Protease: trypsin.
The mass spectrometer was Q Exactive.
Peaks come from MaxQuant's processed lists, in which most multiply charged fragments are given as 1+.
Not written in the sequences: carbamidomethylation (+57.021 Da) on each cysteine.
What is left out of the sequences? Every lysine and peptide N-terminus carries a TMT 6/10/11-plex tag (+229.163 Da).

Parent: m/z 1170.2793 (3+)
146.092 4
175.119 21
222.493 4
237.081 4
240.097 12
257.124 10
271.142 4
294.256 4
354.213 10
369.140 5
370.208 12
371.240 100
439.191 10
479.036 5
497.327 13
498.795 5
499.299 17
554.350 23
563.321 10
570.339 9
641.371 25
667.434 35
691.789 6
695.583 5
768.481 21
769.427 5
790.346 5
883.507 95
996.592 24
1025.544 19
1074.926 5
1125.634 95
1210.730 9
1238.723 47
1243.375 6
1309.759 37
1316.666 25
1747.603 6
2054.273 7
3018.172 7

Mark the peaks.
mz,ion
175.119,y1 +R
371.240,y3 +PV
499.299,y4 +Q
570.339,y5 +A
641.371,y6 +A
769.427,y7 +Q
1025.544,y9 +QQ
1316.666,y11 +YQ
497.327,b3 +GPL
554.350,b4 +G
667.434,b5 +L
768.481,b6 +T
883.507,b7 +D
996.592,b8 +L
1125.634,b9 +E
1238.723,b10 +L
1309.759,b11 +A
354.213,y3-NH3
1210.730,a10
257.124,internal QQ
271.142,internal QAA
370.208,internal QQL

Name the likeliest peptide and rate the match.
#1 GPLGLTDLELAQQLQQEEYQQQQAAQPVR, high

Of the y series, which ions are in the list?
y1, y3, y4, y5, y6, y7, y9 and y11.

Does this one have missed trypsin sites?
None were missed.